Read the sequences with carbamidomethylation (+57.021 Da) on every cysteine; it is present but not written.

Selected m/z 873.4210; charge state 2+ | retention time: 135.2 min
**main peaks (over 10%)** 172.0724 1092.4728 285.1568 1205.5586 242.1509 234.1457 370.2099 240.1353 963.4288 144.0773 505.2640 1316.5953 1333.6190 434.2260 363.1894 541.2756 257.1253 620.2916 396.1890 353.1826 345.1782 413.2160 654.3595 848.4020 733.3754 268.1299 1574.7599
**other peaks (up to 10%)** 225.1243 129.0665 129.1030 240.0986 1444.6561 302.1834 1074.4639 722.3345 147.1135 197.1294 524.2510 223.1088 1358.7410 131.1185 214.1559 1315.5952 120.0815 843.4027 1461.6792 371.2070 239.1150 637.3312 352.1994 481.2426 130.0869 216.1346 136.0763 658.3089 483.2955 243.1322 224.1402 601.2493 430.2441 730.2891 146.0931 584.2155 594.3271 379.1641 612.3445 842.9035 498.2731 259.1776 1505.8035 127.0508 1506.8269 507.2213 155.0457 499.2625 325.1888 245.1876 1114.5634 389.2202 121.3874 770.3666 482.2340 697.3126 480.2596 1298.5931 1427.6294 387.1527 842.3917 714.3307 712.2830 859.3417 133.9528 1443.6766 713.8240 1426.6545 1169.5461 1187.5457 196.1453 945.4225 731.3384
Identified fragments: y1+ at 147.11 | y2+ at 234.15 | y3+ at 363.19 | y4+ at 434.23 | y5+ at 505.26 | y6+ at 620.29 | y7+ at 733.38 | y8+ at 848.40 | y9+ at 963.43 | y10+ at 1092.47 | y11+ at 1205.56 | y12+ at 1333.62 | y13+ at 1461.68 | y13++ at 731.34 | y14+ at 1574.76 | b1+ at 172.07 | b2+ at 285.16 | b3+ at 413.22 | b4+ at 541.28 | b5+ at 654.36 | y1-H2O+ at 129.10 | y1-NH3+ at 130.09 | y2-H2O+ at 216.13 | y3-H2O+ at 345.18 | y9-H2O+ at 945.42 | y10-H2O+ at 1074.46 | y11-H2O+ at 1187.55 | y12-H2O+ at 1315.60 | y12-NH3+ at 1316.60 | y12-H2O++ at 658.31 | y13-H2O+ at 1443.68 | y13-NH3+ at 1444.66 | y13-H2O++ at 722.33 | b2-NH3+ at 268.13 | b3-NH3+ at 396.19 | b4-NH3+ at 524.25 | b5-NH3+ at 637.33 | a1+ at 144.08 | int LQ-CO at 214.16 | int LQ at 242.15 | int QQ at 257.13 | int LQQ at 370.21 | int DAAE at 387.15 | int LQQL at 483.30
Interpretation: (carb)-QLQQLEDDLDAAESK
ID confidence: fairly confident
Theoretical neutral mass: 1744.8115 Da | Explained intensity: 75% | Bonds covered: 14 of 14 | Protein: Tropomyosin (NEMVEDRAFT_v1g237239, Q6S5G5) | Protein positions: 49-63 | Measured neutral mass: 1744.827 Da

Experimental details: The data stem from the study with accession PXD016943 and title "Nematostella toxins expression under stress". The sample was prepared from Nematostella vectensis. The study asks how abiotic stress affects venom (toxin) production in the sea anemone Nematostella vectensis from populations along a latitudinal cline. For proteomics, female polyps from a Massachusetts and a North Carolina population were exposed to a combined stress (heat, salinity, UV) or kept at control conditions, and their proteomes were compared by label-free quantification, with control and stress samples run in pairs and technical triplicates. Sample details: material: whole polyps (3 females pooled); strain: North Carolina population; treatment: control (20 °C, normal conditions). Digestion protease: trypsin. Which instrument and fragmentation? Q Exactive and HCD.